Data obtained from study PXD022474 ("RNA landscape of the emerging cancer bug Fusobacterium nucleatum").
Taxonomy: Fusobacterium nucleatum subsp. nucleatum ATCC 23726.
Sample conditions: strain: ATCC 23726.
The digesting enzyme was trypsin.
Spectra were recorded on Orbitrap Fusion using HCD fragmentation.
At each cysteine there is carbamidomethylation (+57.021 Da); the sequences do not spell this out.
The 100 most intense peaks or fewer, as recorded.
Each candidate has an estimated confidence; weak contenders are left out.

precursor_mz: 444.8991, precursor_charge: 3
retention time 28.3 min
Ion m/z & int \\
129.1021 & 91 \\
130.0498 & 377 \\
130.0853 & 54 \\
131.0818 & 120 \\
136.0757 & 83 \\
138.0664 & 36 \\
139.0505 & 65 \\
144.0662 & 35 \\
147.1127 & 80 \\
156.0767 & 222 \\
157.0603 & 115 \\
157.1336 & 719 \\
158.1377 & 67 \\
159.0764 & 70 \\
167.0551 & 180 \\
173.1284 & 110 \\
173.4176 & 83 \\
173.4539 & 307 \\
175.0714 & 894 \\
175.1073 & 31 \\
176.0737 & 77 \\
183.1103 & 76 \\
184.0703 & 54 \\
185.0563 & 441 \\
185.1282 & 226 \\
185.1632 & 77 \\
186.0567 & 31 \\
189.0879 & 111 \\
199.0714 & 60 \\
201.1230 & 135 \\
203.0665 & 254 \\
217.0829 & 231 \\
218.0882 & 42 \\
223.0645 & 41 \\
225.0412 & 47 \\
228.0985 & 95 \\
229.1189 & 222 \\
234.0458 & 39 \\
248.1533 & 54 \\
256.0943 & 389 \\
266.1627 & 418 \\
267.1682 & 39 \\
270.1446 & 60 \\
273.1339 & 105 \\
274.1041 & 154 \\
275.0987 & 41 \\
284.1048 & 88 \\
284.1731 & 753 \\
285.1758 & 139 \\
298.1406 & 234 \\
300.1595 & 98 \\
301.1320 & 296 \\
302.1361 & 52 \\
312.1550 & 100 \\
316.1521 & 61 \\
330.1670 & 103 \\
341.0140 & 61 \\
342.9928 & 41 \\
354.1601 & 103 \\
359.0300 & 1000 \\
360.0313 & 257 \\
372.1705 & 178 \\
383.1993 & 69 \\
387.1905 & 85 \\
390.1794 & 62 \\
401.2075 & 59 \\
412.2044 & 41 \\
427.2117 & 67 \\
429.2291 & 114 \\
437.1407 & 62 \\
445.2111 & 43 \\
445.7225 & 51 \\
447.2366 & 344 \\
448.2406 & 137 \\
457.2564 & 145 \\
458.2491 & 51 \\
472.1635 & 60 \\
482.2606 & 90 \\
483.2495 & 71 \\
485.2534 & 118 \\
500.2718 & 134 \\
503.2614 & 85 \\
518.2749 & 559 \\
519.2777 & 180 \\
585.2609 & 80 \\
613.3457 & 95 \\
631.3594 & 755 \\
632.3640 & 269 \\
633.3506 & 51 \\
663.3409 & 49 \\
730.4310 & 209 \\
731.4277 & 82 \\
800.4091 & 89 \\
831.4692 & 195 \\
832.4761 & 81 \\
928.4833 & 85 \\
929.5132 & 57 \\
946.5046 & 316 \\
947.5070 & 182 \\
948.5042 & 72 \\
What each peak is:
- y1 +K, 147.1127
- y2 +H, 284.1731
- y3 +Y, 447.2366
- y4 +A, 518.2749
- y5 +L, 631.3594
- y6 +V, 730.4310
- y7 +T, 831.4692
- y8 +D, 946.5046
- b2 +DS, 203.0665
- b3 +A, 274.1041
- b4 +I, 387.1905
- y1-H2O, 129.1021
- y1-NH3, 130.0853
- y2-H2O, 266.1627
- y3-H2O, 429.2291
- y8-H2O, 928.4833
- b2-H2O, 185.0563
- b3-H2O, 256.0943
- b6-H2O, 585.2609
- a2, 175.0714
- internal DTV-H2O, 298.1406
- internal AID, 300.1595
- internal IDT-H2O, 312.1550
- internal DTV, 316.1521
- internal IDT, 330.1670
- internal AYH, 372.1705
- internal AIDT, 401.2075
- internal LAYH, 485.2534
- imm(Y), 136.0757
- a2 isotope, 176.0737
- y2-H2O isotope, 267.1682
- y2 isotope, 285.1758
- y3 isotope, 448.2406
- y4 isotope, 519.2777
- y5 isotope, 632.3640
- y6 isotope, 731.4277
- y7 isotope, 832.4761
- y8 isotope, 947.5070
- y8 2nd isotope, 948.5042
First choice: DSAIDTVLAYHK (99%)
Modified residues: none; Source protein: Autotransporter beta-domain protein (HMPREF0397_1762, D5REX7); Neutral mass: 1331.675 Da